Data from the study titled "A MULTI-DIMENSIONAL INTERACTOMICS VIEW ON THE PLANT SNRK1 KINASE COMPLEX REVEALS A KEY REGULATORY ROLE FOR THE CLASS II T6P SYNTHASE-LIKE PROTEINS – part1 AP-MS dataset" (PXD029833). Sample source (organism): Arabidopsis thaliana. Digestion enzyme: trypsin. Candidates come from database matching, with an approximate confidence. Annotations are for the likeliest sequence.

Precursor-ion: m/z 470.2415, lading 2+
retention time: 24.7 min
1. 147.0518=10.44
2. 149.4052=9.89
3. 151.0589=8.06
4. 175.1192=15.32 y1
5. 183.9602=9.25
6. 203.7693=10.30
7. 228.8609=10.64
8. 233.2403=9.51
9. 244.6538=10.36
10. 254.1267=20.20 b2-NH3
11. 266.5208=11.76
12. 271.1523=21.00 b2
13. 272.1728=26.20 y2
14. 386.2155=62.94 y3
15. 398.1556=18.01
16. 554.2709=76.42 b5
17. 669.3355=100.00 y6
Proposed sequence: NRPADNPR
Assignment confidence: 98%
Elemental formula: C37H62N16O13 | Mass error: +0.2 ppm | Explained intensity: 75% | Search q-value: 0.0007 | Neutral mass: 938.468 Da | Order not shown by the fragments: N1-R2, P3-D5